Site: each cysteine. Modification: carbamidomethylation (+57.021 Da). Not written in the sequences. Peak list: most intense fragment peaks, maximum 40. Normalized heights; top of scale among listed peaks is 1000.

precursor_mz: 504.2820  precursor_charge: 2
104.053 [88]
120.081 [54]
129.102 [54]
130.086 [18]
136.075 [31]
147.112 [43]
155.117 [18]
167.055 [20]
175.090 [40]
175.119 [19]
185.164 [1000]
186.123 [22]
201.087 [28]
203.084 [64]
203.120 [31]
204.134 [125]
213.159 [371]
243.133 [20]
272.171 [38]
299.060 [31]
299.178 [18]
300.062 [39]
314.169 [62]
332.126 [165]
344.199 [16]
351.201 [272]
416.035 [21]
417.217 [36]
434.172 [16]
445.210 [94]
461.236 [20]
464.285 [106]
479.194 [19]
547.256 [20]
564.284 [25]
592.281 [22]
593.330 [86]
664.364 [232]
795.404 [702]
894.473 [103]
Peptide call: LVMAELFGK (confidence 99%)
Modifications: none
Chemical formula: C47H78N10O12S
Precursor mass error: -2.7 ppm
Intensity explained: 90%
Neutral mass: 1006.549 Da
Stretches of unproven order: none
Ion assignments:
mz,ion
104.053,M immonium
120.081,F immonium
129.102,y1-18
130.086,y1-17
147.112,y1
175.090,internal MA-28
185.164,a2
186.123,y2-18
201.087,internal AE
203.084,internal MA
204.134,y2
213.159,b2
243.133,internal EL
314.169,internal AEL
332.126,internal MAE
344.199,b3
351.201,y3
445.210,internal MAEL
461.236,internal AELF
464.285,y4
593.330,y5
664.364,y6
795.404,y7
894.473,y8

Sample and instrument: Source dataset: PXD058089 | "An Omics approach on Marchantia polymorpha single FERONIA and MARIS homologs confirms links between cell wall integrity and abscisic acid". The sample under study is from Marchantia polymorpha. Conditions of this sample: run type: fraction series; material: thallus with rhizoids; pooled conditions: Tak-1, Tak-2, Mpfer-1, Mpmri-1; extract: strong cation exchange fractionation; fraction: SCX fraction 7. Proteins were cut into peptides with trypsin. MS2 spectra: HCD, acquired on Q Exactive Plus.